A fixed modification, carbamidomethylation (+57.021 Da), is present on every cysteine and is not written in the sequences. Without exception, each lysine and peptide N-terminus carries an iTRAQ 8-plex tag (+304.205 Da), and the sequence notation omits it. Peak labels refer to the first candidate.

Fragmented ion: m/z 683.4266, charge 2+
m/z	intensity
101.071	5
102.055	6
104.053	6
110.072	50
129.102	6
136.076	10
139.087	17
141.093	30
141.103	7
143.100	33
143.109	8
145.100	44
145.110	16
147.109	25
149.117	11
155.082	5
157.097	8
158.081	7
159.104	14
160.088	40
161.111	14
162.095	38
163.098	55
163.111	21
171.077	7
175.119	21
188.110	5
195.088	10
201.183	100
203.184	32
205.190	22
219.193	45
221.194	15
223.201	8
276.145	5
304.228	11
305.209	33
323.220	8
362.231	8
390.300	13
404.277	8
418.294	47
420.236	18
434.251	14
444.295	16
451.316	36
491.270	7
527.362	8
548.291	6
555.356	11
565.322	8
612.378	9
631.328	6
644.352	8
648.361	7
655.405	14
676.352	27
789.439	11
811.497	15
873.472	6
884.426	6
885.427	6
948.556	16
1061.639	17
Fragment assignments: [(451.316, "y1 +K"), (655.405, "y3 +GF"), (811.497, "y5 +GV"), (948.556, "y6 +H"), (418.294, "b1 +I"), (555.356, "b2 +H"), (612.378, "b3 +G"), (390.300, "a1"), (527.362, "a2"), (110.072, "Imm-H")]
Hits: {"IHGVGFK": "firm, 99%"}
PTMs: only the fixed ones
Elemental formula: C50[13C]14H104N16[15N]2O14
Monoisotopic mass: 1364.8390 Da
Backbone bonds with an ion: 5 of 6
Protein: Large ribosomal subunit protein eL31 (RPL31, P62899)
Location: 33-39
Taxon: Homo sapiens

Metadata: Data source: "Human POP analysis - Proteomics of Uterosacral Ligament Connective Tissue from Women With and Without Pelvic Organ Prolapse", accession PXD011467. Organism: Homo sapiens. Recorded for this sample: material: uterosacral ligament connective tissue. Enzymatic digestion was performed using trypsin. Instrument | Q Exactive.